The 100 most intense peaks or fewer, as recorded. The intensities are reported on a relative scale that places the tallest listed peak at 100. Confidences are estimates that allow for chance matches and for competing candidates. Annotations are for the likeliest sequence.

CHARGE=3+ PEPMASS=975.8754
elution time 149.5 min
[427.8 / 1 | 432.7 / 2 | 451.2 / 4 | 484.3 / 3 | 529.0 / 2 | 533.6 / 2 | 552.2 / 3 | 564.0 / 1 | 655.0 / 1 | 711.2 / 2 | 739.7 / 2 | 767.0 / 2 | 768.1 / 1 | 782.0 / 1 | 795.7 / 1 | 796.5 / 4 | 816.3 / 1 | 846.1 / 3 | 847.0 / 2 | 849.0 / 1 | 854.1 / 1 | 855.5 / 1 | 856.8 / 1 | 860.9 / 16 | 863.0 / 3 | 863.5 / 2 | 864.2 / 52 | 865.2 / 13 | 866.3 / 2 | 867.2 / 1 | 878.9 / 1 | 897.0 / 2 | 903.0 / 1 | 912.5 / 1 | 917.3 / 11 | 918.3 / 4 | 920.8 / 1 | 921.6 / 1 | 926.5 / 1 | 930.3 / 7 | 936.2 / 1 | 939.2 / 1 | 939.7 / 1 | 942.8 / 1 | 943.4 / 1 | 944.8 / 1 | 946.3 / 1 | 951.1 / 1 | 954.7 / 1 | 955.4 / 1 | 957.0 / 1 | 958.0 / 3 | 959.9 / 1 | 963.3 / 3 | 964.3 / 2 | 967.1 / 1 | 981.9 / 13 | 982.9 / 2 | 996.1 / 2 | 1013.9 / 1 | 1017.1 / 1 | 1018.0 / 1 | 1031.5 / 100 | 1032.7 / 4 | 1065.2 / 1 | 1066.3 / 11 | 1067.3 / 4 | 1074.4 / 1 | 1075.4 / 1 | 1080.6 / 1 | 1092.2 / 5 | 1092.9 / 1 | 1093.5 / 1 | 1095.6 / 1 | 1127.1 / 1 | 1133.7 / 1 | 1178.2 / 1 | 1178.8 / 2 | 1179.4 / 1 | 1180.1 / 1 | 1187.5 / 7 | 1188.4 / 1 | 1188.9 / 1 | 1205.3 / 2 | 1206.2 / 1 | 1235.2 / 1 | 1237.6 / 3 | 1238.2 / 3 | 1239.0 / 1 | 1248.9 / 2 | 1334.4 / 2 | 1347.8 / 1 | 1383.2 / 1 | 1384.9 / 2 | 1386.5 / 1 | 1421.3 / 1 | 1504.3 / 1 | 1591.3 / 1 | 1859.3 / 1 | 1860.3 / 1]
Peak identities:
432.7 y5++
451.2 y1
484.3 b6++
552.2 y2
711.2 b10++
739.7 b11++
796.5 b12++
860.9 b13++
864.2 y5
865.2 y5 M+1
917.3 b14++
930.3 y14++
963.3 y6
964.3 y6 M+1
981.9 b15++
1031.5 b16++
1066.3 b7
1067.3 b7 M+1
1238.2 b20++
Possible peptides:
- (+304.21)-SHPVEIVPEEGIEIEVPSQTK(+304.21) | 0.99
Modifications: a TMTpro tag on the N-terminus and a TMTpro tag on K21 | Chemical formula: C118[13C]14H215N27[15N]4O42 | Calculated mass: 2924.5992 Da | Intensity explained: 70% | Bond coverage: 11 of 20 | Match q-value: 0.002 | Measured neutral mass: 2924.604 Da | Residues whose order the peaks leave open: S1-I6, P8-E10, P17-Q19

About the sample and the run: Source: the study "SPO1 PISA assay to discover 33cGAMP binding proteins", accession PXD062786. The biological source of the sample is Bacillus phage SPO1. Experimental condition: material: phage-infected cell lysate; extract: soluble protein after heat treatment (PISA); multiplexed conditions: buffer control, 3′3′-cGAMP 200 µM, 3′3′-cGG 200 µM; heat gradient 48–58 °C. Enzymatic digestion was performed using trypsin. The fragmentation method was CID, and the measurements were made on Orbitrap Eclipse. Fragment m/z values are accurate only to about 0.5.